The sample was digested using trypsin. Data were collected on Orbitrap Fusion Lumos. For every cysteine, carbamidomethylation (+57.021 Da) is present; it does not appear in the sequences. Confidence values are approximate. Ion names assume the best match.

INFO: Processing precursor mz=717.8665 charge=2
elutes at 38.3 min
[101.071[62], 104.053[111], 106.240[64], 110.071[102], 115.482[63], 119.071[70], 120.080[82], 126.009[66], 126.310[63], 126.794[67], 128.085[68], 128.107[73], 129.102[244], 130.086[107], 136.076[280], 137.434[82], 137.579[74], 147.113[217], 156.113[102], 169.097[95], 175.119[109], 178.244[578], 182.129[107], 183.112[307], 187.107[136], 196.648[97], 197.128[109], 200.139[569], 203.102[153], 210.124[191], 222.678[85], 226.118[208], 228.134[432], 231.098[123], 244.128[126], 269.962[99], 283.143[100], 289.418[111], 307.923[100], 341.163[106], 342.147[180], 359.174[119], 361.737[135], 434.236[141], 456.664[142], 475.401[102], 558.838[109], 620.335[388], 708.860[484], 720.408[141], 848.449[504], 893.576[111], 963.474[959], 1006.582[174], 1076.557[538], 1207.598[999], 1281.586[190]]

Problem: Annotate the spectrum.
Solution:
175.12 → y1 +R
434.24 → y4 +TGT
620.34 → y6 +SV
848.45 → y8 +EV
963.47 → y9 +D
1076.56 → y10 +L
1207.60 → y11 +M
228.13 → b2 +QV
359.17 → b3 +M
210.12 → b2-H2O
341.16 → b3-H2O
342.15 → b3-NH3
101.07 → a1
200.14 → a2
708.86 → parent-H2O^2
169.10 → int. VS-H2O
187.11 → int. VS
104.05 → imm. M

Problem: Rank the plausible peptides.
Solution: QVMLDEVSVTGTR - 0.99